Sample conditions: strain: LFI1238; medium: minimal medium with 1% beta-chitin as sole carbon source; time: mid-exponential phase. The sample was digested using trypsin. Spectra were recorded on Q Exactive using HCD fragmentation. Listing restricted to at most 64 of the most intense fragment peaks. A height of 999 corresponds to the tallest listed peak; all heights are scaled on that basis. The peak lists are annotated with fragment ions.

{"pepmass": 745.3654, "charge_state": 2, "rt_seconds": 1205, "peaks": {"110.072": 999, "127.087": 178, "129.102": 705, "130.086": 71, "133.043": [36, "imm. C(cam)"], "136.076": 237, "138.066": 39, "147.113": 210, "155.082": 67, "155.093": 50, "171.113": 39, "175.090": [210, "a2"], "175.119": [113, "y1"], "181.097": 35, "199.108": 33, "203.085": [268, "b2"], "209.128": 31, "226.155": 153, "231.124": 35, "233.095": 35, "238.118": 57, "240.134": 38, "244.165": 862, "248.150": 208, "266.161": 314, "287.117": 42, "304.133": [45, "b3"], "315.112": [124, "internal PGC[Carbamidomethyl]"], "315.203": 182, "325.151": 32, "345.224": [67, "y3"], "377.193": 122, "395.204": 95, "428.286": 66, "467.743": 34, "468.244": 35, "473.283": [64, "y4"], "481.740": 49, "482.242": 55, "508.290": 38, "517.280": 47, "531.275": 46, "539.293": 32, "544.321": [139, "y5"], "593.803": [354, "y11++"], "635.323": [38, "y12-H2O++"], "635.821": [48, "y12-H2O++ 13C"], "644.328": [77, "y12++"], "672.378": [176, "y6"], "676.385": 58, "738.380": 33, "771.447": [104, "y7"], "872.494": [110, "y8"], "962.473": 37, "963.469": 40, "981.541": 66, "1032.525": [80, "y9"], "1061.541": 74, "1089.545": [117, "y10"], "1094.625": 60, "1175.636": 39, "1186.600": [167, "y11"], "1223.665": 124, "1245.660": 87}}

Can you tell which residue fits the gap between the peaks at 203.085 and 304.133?
Subtraction gives 101.048, which matches the residue mass of threonine (T) (101.048).

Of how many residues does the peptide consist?
The peptide is 14 residues long.

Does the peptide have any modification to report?
Yes, this peptide carries carbamidomethylation on C6.

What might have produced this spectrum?
AMTPGC[Carbamidomethyl]TVQAQGLR
Reliability: 99%
Probably mixed in: HKEIGAYYVLAPK [z=2] - 147.113 = y1 | 244.165 = y2 | 266.161 = b2 | 315.203 = y3 | 395.204 = b3 | 428.286 = y4 | 508.290 = b4 | 962.473 = b8 | 981.541 = y9 | 1061.541 = b9 | 1094.625 = y10 | 1223.665 = y11 | 1245.660 = b11